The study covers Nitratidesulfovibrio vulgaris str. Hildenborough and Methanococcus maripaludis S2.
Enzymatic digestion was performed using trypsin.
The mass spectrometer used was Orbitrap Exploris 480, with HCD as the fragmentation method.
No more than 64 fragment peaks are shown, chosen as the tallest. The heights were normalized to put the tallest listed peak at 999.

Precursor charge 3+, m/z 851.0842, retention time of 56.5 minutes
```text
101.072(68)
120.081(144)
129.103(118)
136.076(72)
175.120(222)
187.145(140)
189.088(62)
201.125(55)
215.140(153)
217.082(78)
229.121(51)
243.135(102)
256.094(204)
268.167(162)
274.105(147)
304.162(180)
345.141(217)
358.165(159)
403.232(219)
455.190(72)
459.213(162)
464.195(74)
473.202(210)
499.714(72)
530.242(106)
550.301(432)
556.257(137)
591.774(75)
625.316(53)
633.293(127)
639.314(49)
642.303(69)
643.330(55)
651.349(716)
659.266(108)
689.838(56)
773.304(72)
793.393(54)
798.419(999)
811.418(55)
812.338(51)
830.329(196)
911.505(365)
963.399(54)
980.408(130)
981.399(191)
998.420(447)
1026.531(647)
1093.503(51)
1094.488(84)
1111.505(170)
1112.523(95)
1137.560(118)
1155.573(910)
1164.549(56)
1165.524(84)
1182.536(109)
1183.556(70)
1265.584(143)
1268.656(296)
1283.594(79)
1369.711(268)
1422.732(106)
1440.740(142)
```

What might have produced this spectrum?
DTGAQGENGPALATLEDLFTFVER
How sure: 99%
Alternative assignments: nothing close

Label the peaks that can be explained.
798.419  y6
1155.573  y9
651.349  y5
1026.531  y8
998.420  b11
550.301  y4
911.505  y7
1268.656  y10
1369.711  y11
175.120  y1
403.232  y3
345.141  b4
473.202  b5
256.094  b3-H2O
830.329  b9
981.399  b11-NH3
304.162  y2
1111.505  b12
459.213  internal TLED
358.165  internal LED
215.140  internal TL
274.105  b3
120.081  immonium F
1265.584  b14-H2O
1440.740  y12
187.145  internal TL-CO
980.408  b11-H2O
1137.560  y9-H2O
1182.536  b13
659.266  b7
1422.732  y12-H2O
243.135  internal LE
1165.524  b13-NH3
1094.488  b12-NH3
1283.594  b14
217.082  b2
773.304  b8
455.190  b5-H2O
101.072  immonium Q
189.088  a2
201.125  internal DL-CO
1093.503  b12-H2O
229.121  internal DL

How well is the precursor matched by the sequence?
The error is +2.7 ppm, given a calculated m/z of 851.0819.

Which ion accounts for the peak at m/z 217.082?
The peak at m/z 217.082 comes from b2, that is, the first 2 residues (DT), charge 1+.

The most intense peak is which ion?
At m/z 798.419: y6, corresponding to the last 6 residues (FTFVER), charge 1+.

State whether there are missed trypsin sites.
None present.